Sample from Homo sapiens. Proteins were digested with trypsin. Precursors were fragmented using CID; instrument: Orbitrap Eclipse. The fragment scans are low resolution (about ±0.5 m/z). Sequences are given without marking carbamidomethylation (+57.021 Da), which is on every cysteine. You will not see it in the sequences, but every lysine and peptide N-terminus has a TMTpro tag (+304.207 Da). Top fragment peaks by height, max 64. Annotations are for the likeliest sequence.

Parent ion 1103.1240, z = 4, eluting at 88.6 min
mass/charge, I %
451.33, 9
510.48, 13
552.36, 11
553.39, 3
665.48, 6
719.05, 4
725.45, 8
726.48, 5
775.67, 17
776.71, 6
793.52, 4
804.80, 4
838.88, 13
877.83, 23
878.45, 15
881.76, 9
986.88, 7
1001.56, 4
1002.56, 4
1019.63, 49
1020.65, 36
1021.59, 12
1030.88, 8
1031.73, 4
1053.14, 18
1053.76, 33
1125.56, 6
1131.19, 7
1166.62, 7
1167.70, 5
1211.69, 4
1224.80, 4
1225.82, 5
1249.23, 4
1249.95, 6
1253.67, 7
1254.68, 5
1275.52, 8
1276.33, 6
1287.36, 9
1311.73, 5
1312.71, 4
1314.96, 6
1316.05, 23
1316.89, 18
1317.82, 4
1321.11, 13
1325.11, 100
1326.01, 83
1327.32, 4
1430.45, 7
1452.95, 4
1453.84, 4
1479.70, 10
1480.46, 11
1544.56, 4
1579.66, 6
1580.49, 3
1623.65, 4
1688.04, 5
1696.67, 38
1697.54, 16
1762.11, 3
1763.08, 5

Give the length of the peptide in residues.
34 residues in total.

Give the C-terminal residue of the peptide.
Lysine (K).

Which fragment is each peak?
mz,ion
451.33,y1
510.48,y7++
552.36,y2
553.39,y2 M+1
665.48,y3
719.05,b7++
775.67,b8++
793.52,y5
881.76,y14++
1001.56,y7-H2O
1002.56,y7-NH3
1019.63,y7
1020.65,y7 M+1
1224.80,b18++
1253.67,y9
1254.68,y9 M+1
1275.52,b19++
1325.11,b20++
1452.95,y11
1453.84,y11 M+1
1479.70,b23++
1762.11,y14
1763.08,y14 M+1

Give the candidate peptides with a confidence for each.
1) IKQESNQIGPEGGILSSTTVPLVQASFPEGALTK - 99%

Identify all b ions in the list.
b7, b8, b18, b19, b20 and b23.

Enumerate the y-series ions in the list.
y1, y2, y3, y5, y7, y9, y11 and y14.